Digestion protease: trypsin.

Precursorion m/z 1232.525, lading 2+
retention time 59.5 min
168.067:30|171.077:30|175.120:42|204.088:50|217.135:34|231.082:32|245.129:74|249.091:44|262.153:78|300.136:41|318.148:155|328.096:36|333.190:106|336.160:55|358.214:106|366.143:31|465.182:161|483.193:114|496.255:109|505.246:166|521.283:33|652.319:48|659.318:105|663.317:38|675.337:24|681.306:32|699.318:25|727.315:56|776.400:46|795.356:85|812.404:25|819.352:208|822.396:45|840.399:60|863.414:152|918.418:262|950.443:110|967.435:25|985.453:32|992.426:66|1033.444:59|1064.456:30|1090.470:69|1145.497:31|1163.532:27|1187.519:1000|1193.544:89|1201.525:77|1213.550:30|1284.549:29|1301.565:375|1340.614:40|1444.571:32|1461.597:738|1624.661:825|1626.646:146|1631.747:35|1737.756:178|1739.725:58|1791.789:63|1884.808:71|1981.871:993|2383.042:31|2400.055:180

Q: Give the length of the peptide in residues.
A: Peptide length = 20 residues.

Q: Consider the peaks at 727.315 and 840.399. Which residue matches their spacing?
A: Difference 113.084, in line with leucine or isoleucine (L/I) (residue mass 113.084).

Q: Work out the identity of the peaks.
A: 175.120 -> y1 +R, 262.153 -> y2 +S, 333.190 -> y3 +A, 496.255 -> y4 +Y, 659.318 -> y5 +Y, 819.352 -> y6 +C(cam), 918.418 -> y7 +V, 1033.444 -> y8 +D, 1090.470 -> y9 +G, 1187.519 -> y10 +P, 1301.565 -> y11 +N, 1461.597 -> y12 +C(cam), 1624.661 -> y13 +Y, 1737.756 -> y14 +L, 1884.808 -> y15 +F, 1981.871 -> y16 +P, 336.160 -> b3 +FST, 483.193 -> b4 +M(ox), 727.315 -> b6 +PF, 840.399 -> b7 +L, 245.129 -> y2-17, 1284.549 -> y11-17, 1444.571 -> y12-17, 318.148 -> b3-18, 465.182 -> b4-18, 663.317 -> b6-64, 776.400 -> b7-64, 822.396 -> b7-18, 985.453 -> b8-18, 699.318 -> a6, 812.404 -> a7, 231.082 -> internal TM(ox)-18, 249.091 -> internal TM(ox), 358.214 -> internal PFL, 681.306 -> internal PFLYC(cam), 795.356 -> internal PFLYC(cam)N

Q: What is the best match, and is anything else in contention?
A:
* FSTM(ox)PFLYC(cam)NPGDVC(cam)YYASR [confident, 99%]